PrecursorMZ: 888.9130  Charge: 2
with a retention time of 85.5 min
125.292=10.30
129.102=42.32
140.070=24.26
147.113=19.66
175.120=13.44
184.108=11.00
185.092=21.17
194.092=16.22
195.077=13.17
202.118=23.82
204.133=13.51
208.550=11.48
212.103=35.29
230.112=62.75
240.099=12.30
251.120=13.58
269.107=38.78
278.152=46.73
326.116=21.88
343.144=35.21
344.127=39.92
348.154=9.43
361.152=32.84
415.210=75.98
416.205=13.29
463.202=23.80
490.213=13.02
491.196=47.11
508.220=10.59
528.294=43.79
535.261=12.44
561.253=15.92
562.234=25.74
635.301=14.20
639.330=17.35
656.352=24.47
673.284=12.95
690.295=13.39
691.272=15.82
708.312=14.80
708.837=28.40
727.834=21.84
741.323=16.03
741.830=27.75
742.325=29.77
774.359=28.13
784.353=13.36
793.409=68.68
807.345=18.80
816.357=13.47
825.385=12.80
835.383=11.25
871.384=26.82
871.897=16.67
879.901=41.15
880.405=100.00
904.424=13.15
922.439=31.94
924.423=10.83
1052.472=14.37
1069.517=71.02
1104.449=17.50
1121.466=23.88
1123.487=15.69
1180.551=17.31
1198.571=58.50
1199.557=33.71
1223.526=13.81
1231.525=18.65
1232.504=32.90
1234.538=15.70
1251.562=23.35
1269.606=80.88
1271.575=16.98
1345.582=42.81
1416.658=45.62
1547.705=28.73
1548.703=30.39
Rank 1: QTMFAEFEHQIHMK
Match confidence: 0.99
Chemical formula: C79H117N21O22S2; Mass error: -0.5 ppm; Bond coverage: 11 of 13; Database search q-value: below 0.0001; Organism: Bacillus atrophaeus; Measured neutral mass: 1775.811 Da; Stretches of unproven order: Q1-T2, F7-E8
Peak annotations: {"y1": 147.113, "y2": 278.152, "y3": 415.210, "y4": 528.294, "y5": 656.352, "y6": 793.409, "y8": 1069.517, "y8²⁺": 535.261, "y9": 1198.571, "y10": 1269.606, "y10²⁺": 635.301, "y11": 1416.658, "y11²⁺": 708.837, "y12": 1547.705, "y12²⁺": 774.359, "b2": 230.112, "b3": 361.152, "b4": 508.220, "b9": 1121.466, "y1-H2O": 129.102, "y5-NH3": 639.330, "y9-H2O": 1180.551, "y13-NH3²⁺": 816.357, "b2-H2O": 212.103, "b3-H2O": 343.144, "b3-NH3": 344.127, "b4-H2O": 490.213, "b4-NH3": 491.196, "b5-H2O": 561.253, "b5-NH3": 562.234, "b6-H2O": 690.295, "b6-NH3": 691.272, "b9-NH3": 1104.449, "b10-H2O": 1231.525, "b10-NH3": 1232.504, "b11-NH3": 1345.582, "b12-H2O²⁺": 741.323, "b12-NH3²⁺": 741.830, "b13-NH3²⁺": 807.345, "a2": 202.118, "prec-H2O²⁺": 879.901, "prec-NH3²⁺": 880.405, "int(HM)": 269.107, "int(FAE)": 348.154, "b12-NH3²⁺ M+1": 742.325, "y12 M+1": 1548.703}

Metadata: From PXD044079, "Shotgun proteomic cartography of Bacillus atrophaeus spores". Organism: Bacillus atrophaeus ATCC 9372. Experimental condition: strain: ATCC 9372; material: spores; extract: SDS-PAGE single band, trypsin digest. Proteins were cut into peptides with trypsin. Mass spectrometer used: Q Exactive HF.